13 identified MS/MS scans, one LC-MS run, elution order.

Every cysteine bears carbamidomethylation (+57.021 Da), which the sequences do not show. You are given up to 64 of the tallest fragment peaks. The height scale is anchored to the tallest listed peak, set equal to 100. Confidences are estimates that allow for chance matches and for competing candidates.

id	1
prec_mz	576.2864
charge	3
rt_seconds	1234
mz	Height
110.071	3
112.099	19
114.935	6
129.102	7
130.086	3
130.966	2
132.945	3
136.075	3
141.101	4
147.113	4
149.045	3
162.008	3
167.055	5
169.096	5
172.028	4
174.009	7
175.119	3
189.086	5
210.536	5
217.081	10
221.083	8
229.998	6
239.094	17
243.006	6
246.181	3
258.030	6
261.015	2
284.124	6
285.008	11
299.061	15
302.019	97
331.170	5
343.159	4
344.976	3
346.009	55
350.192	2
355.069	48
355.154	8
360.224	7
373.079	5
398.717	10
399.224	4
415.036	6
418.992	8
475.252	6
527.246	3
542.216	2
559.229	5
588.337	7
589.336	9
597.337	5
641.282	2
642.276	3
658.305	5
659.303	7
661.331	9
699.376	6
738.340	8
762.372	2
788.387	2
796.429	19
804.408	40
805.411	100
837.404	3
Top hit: KPEDGPNVQTPAQM(ox)AK
Assignment confidence: probable
Modified residues: oxidation on M14; Monoisotopic mass: 1725.8356 Da; Error: +1.0 ppm
Fragment assignments: 129.102 y1-H2O+ | 130.086 y1-NH3+ | 147.113 y1+ | 169.096 b3-H2O++ | 331.170 y6++ | 527.246 b5+ | 597.337 y6-CH4SO+ | 661.331 y6+ | 738.340 b7+ | 762.372 y7+ | 837.404 b8+

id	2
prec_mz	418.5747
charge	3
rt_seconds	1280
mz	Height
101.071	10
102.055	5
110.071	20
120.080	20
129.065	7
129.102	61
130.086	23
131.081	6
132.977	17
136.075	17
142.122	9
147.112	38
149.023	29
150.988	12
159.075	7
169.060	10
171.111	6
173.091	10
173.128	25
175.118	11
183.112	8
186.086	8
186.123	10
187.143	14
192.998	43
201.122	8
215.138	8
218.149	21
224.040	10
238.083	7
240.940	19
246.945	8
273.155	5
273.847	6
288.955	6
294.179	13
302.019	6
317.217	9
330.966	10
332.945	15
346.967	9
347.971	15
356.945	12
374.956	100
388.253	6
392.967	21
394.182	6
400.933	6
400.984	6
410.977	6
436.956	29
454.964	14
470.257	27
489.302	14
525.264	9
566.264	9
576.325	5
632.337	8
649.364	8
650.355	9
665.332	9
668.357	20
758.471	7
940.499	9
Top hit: LTVSGKPTPPEK
Assignment confidence: probable
Modified residues: none; Monoisotopic mass: 1252.7027 Da; Error: -0.3 ppm
Fragment assignments: 102.055 Imm-E | 129.102 y1-H2O+ | 130.086 y1-NH3+ | 147.112 y1+ | 187.143 a2+ | 215.138 b2+ | 470.257 y4+ | 668.357 y6+ | 940.499 y9+

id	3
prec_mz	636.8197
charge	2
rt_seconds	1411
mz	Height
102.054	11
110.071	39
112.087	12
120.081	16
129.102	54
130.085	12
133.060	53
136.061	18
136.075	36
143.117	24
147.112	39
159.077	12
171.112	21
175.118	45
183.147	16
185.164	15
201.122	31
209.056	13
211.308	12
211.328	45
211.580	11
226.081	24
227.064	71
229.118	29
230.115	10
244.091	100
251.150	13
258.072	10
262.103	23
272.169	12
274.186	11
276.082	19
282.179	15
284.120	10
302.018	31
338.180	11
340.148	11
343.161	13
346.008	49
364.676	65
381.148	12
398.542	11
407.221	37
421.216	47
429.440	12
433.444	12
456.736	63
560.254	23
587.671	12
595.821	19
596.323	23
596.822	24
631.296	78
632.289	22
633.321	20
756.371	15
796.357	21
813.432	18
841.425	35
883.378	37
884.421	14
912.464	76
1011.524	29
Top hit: LHGHDAPIAVEN
Assignment confidence: secure
Modified residues: none; Monoisotopic mass: 1271.6258 Da; Error: -0.8 ppm
Fragment assignments: 102.054 Imm-E | 110.071 Imm-H | 133.060 y1+ | 244.091 y2-H2O+ | 251.150 b2+ | 262.103 y2+ | 282.179 internal API | 343.161 y3-H2O+ | 364.676 b7++ | 381.148 internal GHDA | 421.216 b8++ | 456.736 b9++ | 560.254 b5+ | 631.296 b6+ | 813.432 a8+ | 841.425 b8+ | 912.464 b9+ | 1011.524 b10+

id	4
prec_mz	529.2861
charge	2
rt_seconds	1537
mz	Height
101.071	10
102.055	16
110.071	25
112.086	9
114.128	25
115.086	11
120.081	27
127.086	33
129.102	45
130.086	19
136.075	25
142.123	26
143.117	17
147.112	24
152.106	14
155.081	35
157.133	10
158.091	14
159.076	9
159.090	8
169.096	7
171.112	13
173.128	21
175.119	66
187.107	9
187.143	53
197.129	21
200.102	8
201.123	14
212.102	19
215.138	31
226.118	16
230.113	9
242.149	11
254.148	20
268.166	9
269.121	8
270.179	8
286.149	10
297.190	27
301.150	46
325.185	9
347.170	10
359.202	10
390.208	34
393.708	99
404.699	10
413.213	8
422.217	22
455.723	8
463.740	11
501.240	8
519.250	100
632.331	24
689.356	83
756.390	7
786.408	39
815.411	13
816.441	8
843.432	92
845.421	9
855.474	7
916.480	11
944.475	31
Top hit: LTGPGIESQR
Assignment confidence: secure
Modified residues: none; Monoisotopic mass: 1056.5564 Da; Error: +1.2 ppm
Fragment assignments: 101.071 Imm-Q | 102.055 Imm-E | 112.086 Imm-R-NH3 | 127.086 internal GP-CO | 143.117 internal GI-CO | 155.081 internal GP | 158.091 y1-NH3+ | 159.076 internal TG | 171.112 internal GI | 175.119 y1+ | 187.143 a2+ | 197.129 b2-H2O+ | 212.102 internal GPG | 215.138 b2+ | 254.148 b3-H2O+ | 268.166 internal PGI | 286.149 y2-NH3+ | 325.185 internal GPGI | 390.208 y3+ | 393.708 y7++ | 413.213 y8-H2O++ | 422.217 y8++ | 463.740 y9-H2O++ | 501.240 y4-H2O+ | 519.250 y4+ | 632.331 y5+ | 689.356 y6+ | 786.408 y7+ | 843.432 y8+ | 944.475 y9+

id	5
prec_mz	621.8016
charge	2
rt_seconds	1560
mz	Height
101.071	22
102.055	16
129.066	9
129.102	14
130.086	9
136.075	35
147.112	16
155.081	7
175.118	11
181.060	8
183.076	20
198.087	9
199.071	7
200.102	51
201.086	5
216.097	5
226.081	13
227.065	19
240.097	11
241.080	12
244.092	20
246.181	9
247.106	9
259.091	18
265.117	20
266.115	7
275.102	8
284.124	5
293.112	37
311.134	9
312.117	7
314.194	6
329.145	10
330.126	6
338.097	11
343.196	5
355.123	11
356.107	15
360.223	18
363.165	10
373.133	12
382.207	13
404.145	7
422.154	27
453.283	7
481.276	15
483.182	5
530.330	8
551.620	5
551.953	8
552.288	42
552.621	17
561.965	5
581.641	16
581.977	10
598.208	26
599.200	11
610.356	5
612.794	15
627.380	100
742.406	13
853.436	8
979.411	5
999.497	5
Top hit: QDEQDPGLNVK
Assignment confidence: secure
Modified residues: none; Monoisotopic mass: 1241.5888 Da; Error: -0.1 ppm
Fragment assignments: 101.071 a1+ | 102.055 Imm-E | 129.102 y1-H2O+ | 130.086 y1-NH3+ | 147.112 y1+ | 155.081 internal PG | 216.097 a2+ | 226.081 b2-H2O+ | 227.065 b2-NH3+ | 244.092 b2+ | 246.181 y2+ | 314.194 y6++ | 343.196 y3-NH3+ | 355.123 b3-H2O+ | 356.107 b3-NH3+ | 360.223 y3+ | 373.133 b3+ | 382.207 internal PGLN | 481.276 internal PGLNV | 483.182 b4-H2O+ | 530.330 y5+ | 598.208 b5-H2O+ | 610.356 y6-NH3+ | 612.794 p-H2O++ | 627.380 y6+ | 742.406 y7+ | 853.436 y8-NH3+ | 979.411 b9-H2O+

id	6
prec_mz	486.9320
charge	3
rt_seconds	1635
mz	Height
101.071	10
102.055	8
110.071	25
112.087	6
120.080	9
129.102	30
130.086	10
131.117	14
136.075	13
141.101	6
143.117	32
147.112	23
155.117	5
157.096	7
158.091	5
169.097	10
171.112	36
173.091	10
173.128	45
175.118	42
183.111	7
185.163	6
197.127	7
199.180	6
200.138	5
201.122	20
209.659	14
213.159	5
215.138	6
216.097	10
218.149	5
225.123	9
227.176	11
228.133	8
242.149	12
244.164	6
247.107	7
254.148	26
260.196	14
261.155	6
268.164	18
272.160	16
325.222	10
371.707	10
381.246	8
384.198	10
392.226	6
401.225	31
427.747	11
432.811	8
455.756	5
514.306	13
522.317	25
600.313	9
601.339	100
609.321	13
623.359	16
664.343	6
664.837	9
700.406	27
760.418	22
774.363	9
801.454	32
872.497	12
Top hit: LQGVDSVHTPLHR
Assignment confidence: probable
Modified residues: none; Monoisotopic mass: 1457.7739 Da; Error: +0.2 ppm
Fragment assignments: 101.071 Imm-Q | 110.071 Imm-H | 112.087 Imm-R-NH3 | 158.091 y1-NH3+ | 175.118 y1+ | 225.123 b2-NH3+ | 242.149 b2+ | 371.707 y6-H2O++ | 522.317 y4+ | 600.313 y11-H2O++ | 609.321 y11++ | 623.359 y5+ | 664.343 y12-H2O++ | 664.837 y12-NH3++ | 760.418 y6+

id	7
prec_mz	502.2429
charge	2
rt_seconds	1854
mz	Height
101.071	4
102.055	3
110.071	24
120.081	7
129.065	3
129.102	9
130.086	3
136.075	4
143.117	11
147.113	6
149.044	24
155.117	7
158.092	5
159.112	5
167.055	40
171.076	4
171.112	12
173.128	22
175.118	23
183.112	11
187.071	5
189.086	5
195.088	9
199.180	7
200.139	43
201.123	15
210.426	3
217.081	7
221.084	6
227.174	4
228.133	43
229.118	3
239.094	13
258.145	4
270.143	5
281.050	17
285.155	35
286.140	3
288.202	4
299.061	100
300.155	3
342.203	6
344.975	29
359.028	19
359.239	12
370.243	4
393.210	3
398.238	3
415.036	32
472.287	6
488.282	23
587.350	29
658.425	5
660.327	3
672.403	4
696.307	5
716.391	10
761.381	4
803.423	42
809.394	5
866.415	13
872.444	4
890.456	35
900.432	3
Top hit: HGLGFEGMR
Assignment confidence: probable
Modified residues: none; Monoisotopic mass: 1002.4705 Da; Error: +0.7 ppm
Fragment assignments: 102.055 Imm-E | 110.071 Imm-H | 120.081 Imm-F | 158.092 y1-NH3+ | 175.118 y1+ | 195.088 b2+ | 696.307 y6+ | 809.394 y7+ | 866.415 y8+

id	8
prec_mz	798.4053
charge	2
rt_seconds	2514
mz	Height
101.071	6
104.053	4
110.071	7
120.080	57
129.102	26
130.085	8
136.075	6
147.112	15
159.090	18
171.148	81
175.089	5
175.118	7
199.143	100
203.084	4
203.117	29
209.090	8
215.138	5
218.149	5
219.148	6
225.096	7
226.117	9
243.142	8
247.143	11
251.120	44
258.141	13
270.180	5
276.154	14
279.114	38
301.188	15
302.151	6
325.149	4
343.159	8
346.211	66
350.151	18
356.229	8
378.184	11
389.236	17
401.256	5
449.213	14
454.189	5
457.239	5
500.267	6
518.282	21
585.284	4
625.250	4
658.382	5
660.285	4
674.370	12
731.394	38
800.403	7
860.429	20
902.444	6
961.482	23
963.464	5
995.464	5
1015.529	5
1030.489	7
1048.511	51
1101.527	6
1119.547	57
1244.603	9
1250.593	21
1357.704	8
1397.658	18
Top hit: VVFMASTEGGVEIEK
Assignment confidence: secure
Modified residues: none; Monoisotopic mass: 1594.7913 Da; Error: +3.0 ppm
Fragment assignments: 104.053 Imm-M | 120.080 Imm-F | 129.102 y1-H2O+ | 130.085 y1-NH3+ | 147.112 y1+ | 171.148 a2+ | 175.089 internal MA-CO | 199.143 b2+ | 203.084 internal MA | 219.148 internal VF-CO | 247.143 internal VF | 251.120 internal FM-CO | 258.141 y2-H2O+ | 276.154 y2+ | 279.114 internal FM | 343.159 internal EGGV | 346.211 b3+ | 350.151 internal FMA | 378.184 internal VFM | 389.236 y3+ | 500.267 y4-H2O+ | 518.282 y4+ | 674.370 y6+ | 731.394 y7+ | 860.429 y8+ | 961.482 y9+ | 1030.489 y10-H2O+ | 1048.511 y10+ | 1101.527 y11-H2O+ | 1119.547 y11+ | 1250.593 y12+ | 1397.658 y13+

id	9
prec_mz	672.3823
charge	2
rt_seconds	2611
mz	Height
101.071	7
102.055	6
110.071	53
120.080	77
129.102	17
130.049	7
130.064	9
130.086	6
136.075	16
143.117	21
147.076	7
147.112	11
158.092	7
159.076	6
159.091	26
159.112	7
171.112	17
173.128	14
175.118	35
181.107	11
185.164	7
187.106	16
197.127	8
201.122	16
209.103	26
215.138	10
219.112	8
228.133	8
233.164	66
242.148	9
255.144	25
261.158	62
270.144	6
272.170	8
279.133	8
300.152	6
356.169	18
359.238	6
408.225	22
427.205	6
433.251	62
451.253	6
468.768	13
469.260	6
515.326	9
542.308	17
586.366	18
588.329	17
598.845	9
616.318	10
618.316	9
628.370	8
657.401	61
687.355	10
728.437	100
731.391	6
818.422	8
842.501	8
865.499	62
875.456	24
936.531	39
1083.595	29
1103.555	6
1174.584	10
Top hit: FLFAHAAALNLR
Assignment confidence: secure
Modified residues: none; Monoisotopic mass: 1342.7510 Da; Error: -0.7 ppm
Fragment assignments: 110.071 Imm-H | 120.080 Imm-F | 158.092 y1-NH3+ | 175.118 y1+ | 181.107 internal AH-CO | 209.103 internal AH | 219.112 internal FA | 228.133 internal LN | 233.164 a2+ | 261.158 b2+ | 356.169 internal FAH | 408.225 b3+ | 427.205 internal FAHA | 433.251 y8++ | 468.768 y9++ | 515.326 y4+ | 542.308 y10++ | 586.366 y5+ | 588.329 a5+ | 598.845 y11++ | 616.318 b5+ | 657.401 y6+ | 687.355 b6+ | 728.437 y7+ | 865.499 y8+ | 936.531 y9+ | 1083.595 y10+

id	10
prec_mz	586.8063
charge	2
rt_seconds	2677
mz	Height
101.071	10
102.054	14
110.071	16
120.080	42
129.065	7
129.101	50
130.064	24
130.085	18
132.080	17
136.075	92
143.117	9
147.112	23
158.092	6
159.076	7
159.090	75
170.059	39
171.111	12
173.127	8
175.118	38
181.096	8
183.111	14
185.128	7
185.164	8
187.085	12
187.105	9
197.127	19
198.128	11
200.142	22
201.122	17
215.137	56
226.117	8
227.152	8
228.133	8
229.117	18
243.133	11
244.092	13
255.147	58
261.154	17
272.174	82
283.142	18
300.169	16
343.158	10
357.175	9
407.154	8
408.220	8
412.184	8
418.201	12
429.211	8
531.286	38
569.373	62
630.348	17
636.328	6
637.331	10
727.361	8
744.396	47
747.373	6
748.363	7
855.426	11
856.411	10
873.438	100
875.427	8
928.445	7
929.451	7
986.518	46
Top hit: WLENVLNER
Assignment confidence: secure
Modified residues: none; Monoisotopic mass: 1171.5986 Da; Error: -0.4 ppm
Fragment assignments: 102.054 Imm-E | 158.092 y1-NH3+ | 159.090 Imm-W | 175.118 y1+ | 272.174 a2+ | 300.169 b2+ | 343.158 internal ENV | 357.175 internal LEN | 418.201 y3+ | 429.211 b3+ | 531.286 y4+ | 630.348 y5+ | 744.396 y6+ | 855.426 y7-H2O+ | 856.411 y7-NH3+ | 873.438 y7+ | 986.518 y8+

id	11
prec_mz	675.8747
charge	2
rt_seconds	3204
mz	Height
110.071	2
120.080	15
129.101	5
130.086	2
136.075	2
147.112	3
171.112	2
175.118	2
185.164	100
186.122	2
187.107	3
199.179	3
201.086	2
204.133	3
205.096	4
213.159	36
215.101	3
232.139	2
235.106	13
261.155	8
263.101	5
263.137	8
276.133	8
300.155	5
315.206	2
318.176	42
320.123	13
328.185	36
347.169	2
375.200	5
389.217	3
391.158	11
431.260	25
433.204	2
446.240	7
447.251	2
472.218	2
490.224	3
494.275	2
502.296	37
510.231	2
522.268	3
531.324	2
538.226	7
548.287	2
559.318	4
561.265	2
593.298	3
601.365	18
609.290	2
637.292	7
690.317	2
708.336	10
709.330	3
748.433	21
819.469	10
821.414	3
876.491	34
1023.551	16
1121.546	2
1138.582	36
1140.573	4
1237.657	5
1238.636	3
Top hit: IVDFGAFVAIGGGK
Assignment confidence: secure
Modified residues: none; Monoisotopic mass: 1349.7343 Da; Error: +0.4 ppm
Fragment assignments: 120.080 Imm-F | 129.101 y1-H2O+ | 130.086 y1-NH3+ | 147.112 y1+ | 171.112 internal VA | 185.164 a2+ | 186.122 y2-H2O+ | 187.107 y2-NH3+ | 204.133 y2+ | 205.096 internal FG | 213.159 b2+ | 215.101 internal VD | 235.106 internal DF-CO | 261.155 y3+ | 263.101 internal DF | 276.133 internal FGA | 318.176 y4+ | 320.123 internal DFG | 328.185 b3+ | 375.200 internal GAFV | 389.217 internal AFVA | 391.158 internal DFGA | 431.260 y5+ | 502.296 y6+ | 601.365 y7+ | 748.433 y8+ | 819.469 y9+ | 876.491 y10+ | 1023.551 y11+ | 1138.582 y12+ | 1237.657 y13+

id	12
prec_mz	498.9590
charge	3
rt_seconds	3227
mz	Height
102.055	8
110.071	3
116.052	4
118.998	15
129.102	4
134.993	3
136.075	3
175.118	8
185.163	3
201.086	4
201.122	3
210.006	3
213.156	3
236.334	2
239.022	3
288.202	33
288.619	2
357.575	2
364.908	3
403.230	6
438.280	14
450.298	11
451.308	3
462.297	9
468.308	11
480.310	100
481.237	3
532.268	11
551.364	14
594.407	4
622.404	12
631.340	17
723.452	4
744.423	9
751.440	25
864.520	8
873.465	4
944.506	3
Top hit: RAPLLAELVEDIR
Assignment confidence: secure
Modified residues: none; Monoisotopic mass: 1493.8566 Da; Error: -0.9 ppm
Fragment assignments: 102.055 Imm-E | 175.118 y1+ | 201.086 internal AE | 288.202 y2+ | 403.230 y3+ | 438.280 b4+ | 532.268 y4+ | 551.364 b5+ | 594.407 a6+ | 622.404 b6+ | 631.340 y5+ | 723.452 a7+ | 744.423 y6+ | 751.440 b7+ | 864.520 b8+ | 873.465 y7+ | 944.506 y8+

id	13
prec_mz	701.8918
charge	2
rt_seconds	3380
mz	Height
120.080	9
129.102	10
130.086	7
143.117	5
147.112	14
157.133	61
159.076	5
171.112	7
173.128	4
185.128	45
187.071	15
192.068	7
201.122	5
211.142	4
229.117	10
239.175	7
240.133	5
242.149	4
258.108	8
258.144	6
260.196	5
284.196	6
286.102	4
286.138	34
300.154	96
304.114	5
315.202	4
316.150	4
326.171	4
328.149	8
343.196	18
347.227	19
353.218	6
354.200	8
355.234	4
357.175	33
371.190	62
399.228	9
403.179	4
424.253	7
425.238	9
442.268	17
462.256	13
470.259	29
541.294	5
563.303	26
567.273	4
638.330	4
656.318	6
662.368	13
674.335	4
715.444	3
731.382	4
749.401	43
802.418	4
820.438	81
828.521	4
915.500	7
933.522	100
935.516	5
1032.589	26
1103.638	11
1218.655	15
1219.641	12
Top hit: ALDAVIASVTDSLK
Assignment confidence: secure
Modified residues: none; Monoisotopic mass: 1401.7715 Da; Error: -1.8 ppm
Fragment assignments: 129.102 y1-H2O+ | 130.086 y1-NH3+ | 143.117 internal AV-CO | 147.112 y1+ | 157.133 a2+ | 159.076 internal AS | 171.112 internal AV | 173.128 internal VT-CO | 185.128 b2+ | 187.071 internal DA | 201.122 internal VT | 229.117 internal LD | 240.133 internal ASV-H2O | 258.144 internal ASV | 260.196 y2+ | 284.196 internal AVI | 286.102 internal TDS-H2O | 286.138 internal DAV | 300.154 b3+ | 304.114 internal TDS | 316.150 internal VTD | 343.196 a4+ | 347.227 y3+ | 355.234 internal AVIA | 371.190 b4+ | 403.179 internal SVTD | 442.268 a5+ | 462.256 y4+ | 470.259 b5+ | 563.303 y5+ | 662.368 y6+ | 749.401 y7+ | 820.438 y8+ | 933.522 y9+ | 1032.589 y10+ | 1218.655 y12+

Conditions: The digestion used trypsin. The mass spectrometer used for acquisition was Q Exactive HF-X.